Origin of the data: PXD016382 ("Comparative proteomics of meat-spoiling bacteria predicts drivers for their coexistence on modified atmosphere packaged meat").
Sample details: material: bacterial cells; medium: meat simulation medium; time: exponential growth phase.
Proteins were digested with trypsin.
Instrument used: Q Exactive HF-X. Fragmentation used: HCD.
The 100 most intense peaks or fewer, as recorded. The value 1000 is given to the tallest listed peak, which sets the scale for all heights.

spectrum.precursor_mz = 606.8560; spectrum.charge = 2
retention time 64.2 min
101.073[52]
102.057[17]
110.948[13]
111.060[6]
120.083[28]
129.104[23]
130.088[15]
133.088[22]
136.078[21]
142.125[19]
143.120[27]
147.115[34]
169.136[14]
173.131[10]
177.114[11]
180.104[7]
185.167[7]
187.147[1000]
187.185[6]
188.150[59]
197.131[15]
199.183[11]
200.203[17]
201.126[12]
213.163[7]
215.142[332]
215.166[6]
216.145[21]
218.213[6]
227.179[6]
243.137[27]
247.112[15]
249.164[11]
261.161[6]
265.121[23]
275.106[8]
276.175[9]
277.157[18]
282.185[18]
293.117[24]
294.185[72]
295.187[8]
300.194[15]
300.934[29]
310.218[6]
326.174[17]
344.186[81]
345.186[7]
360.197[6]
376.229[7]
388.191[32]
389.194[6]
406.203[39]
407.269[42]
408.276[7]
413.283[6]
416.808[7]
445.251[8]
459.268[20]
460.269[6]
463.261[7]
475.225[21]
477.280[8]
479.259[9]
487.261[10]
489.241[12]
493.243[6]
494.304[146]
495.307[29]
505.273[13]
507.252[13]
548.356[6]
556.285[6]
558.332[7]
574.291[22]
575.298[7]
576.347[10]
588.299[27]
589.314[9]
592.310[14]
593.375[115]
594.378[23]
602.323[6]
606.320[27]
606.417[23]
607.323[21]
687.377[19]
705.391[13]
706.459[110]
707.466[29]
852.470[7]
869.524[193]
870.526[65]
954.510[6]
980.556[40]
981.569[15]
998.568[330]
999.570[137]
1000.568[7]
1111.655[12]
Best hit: TLEYLVSLFK
Assignment confidence: firm, 99%
Next best: none
Modified residues: none
Elemental formula: C59H93N11O16
Precursor mass error: +14.2 ppm
Explained intensity: 85%
Cleavages seen: 9 of 9
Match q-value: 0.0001
Protein match: Hypoxanthine phosphoribosyltransferase (hpt, A0AAW9K9H2)
Residues the ladder does not order: none
Peak annotations: 147.115 y1, 294.185 y2, 407.269 y3, 494.304 y4, 593.375 y5, 706.459 y6, 869.524 y7, 998.568 y8, 1111.655 y9, 215.142 b2, 344.186 b3, 507.252 b4, 129.104 y1-H2O, 130.088 y1-NH3, 276.175 y2-H2O, 277.157 y2-NH3, 477.280 y4-NH3, 576.347 y5-NH3, 980.556 y8-H2O, 197.131 b2-H2O, 326.174 b3-H2O, 489.241 b4-H2O, 602.323 b5-H2O, 187.147 a2, 479.259 a4, 173.131 SL-CO internal, 185.167 LV-CO internal, 201.126 SL internal, 213.163 LV internal, 243.137 LE internal, 261.161 LF internal, 265.121 EY-CO internal, 275.106 EY-H2O internal, 282.185 LVS-H2O internal, 293.117 EY internal, 300.194 LVS internal, 376.229 YLV internal, 388.191 LEY-H2O internal, 406.203 LEY internal, 413.283 LVSL internal, 463.261 YLVS internal, 505.273 EYLV internal, 102.057 imm. E, 120.083 imm. F, 136.078 imm. Y, 188.150 a2 13C, 216.145 b2 13C, 295.187 y2 13C, 345.186 b3 13C, 389.194 LEY-H2O internal 13C, 408.276 y3 13C, 495.307 y4 13C, 594.378 y5 13C, 707.466 y6 13C, 870.526 y7 13C, 999.570 y8 13C, 1000.568 y8 13C2